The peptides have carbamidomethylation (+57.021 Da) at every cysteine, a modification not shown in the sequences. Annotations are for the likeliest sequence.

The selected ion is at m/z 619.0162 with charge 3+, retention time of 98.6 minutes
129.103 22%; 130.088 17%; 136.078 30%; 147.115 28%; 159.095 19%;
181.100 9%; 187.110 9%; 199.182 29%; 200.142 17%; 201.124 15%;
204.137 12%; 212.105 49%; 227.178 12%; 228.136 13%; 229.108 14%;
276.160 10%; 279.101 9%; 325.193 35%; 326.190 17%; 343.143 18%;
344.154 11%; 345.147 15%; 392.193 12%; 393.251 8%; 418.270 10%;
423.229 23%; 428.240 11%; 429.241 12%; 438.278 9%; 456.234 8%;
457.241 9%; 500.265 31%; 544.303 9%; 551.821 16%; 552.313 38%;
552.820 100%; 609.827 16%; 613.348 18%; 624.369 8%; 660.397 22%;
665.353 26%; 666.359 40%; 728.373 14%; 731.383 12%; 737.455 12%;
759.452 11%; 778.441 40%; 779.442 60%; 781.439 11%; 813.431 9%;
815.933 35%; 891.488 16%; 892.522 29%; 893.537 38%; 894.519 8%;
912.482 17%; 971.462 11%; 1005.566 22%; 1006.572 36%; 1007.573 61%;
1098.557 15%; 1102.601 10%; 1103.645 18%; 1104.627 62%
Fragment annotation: 500.265 y4; 613.348 y5 +L; 728.373 y6 +D; 325.193 b3 +VPQ; 624.369 b6 +VSL; 737.455 b7 +I; 136.078 imm. Y
Putative peptide: VPQVSLIINYDLPNNR [fair]
Measured neutral mass: 1854.027 Da

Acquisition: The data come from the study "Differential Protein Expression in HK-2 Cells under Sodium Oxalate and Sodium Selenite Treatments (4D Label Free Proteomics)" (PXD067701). Species sampled: Homo sapiens. Sample details: strain: HK-2; material: cells; treatment: sodium oxalate. Digestion: trypsin. The spectra come from Q Exactive, and fragmentation was by HCD.